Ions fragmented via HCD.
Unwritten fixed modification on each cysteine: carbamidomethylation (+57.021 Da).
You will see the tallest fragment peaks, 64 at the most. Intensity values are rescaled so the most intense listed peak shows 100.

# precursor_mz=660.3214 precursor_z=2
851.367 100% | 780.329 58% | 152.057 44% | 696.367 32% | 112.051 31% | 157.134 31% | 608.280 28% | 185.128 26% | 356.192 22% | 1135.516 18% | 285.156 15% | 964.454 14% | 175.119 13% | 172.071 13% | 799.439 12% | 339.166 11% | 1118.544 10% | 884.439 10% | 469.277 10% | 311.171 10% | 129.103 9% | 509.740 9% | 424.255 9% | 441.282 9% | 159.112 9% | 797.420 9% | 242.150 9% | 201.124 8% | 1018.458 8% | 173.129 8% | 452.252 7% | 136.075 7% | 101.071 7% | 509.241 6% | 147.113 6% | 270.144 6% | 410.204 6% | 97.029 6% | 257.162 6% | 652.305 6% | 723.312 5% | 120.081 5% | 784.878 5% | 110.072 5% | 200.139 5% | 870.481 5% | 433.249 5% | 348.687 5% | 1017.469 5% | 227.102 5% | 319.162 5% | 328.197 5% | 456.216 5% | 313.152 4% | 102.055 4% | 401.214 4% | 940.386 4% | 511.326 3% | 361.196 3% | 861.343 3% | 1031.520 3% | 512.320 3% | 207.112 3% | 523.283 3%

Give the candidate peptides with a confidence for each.
ALGNIAGDSSVCR
Match probability: 0.99

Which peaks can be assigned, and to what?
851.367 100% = y(8) | 780.329 58% = y(7) | 152.057 44% = ? | 696.367 32% = ? | 112.051 31% = ? | 157.134 31% = a(2) | 608.280 28% = y(5) | 185.128 26% = b(2) | 356.192 22% = b(4) | 1135.516 18% = y(11) | 285.156 15% = internal-LGN | 964.454 14% = y(9) | 175.119 13% = y(1) | 172.071 13% = internal-GN | 799.439 12% = ? | 339.166 11% = b(4)-NH3 | 1118.544 10% = ? | 884.439 10% = ? | 469.277 10% = b(5) | 311.171 10% = ? | 129.103 9% = ? | 509.740 9% = ? | 424.255 9% = ? | 441.282 9% = a(5) | 159.112 9% = ? | 797.420 9% = ? | 242.150 9% = b(3) | 201.124 8% = ? | 1018.458 8% = ? | 173.129 8% = ? | 452.252 7% = b(5)-NH3 | 136.075 7% = ? | 101.071 7% = ? | 509.241 6% = ? | 147.113 6% = ? | 270.144 6% = ? | 410.204 6% = ? | 97.029 6% = ? | 257.162 6% = ? | 652.305 6% = ? | 723.312 5% = y(6) | 120.081 5% = ? | 784.878 5% = ? | 110.072 5% = ? | 200.139 5% = ? | 870.481 5% = ? | 433.249 5% = ? | 348.687 5% = ? | 1017.469 5% = ? | 227.102 5% = ? | 319.162 5% = ? | 328.197 5% = a(4) | 456.216 5% = ? | 313.152 4% = ? | 102.055 4% = ? | 401.214 4% = ? | 940.386 4% = ? | 511.326 3% = ? | 361.196 3% = ? | 861.343 3% = ? | 1031.520 3% = ? | 512.320 3% = ? | 207.112 3% = ? | 523.283 3% = b(6)-NH3

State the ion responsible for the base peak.
The signal at m/z 851.367 corresponds to y(8), namely the last 8 residues (AGDSSVCR), charge 1+.

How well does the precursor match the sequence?
theoretical_mz=660.3223; error=-1.3 ppm.

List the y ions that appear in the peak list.
y1, y5, y6, y7, y8, y9 and y11.

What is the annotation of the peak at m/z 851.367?
That peak, m/z 851.367, is y(8): the last 8 residues (AGDSSVCR), charge 1+.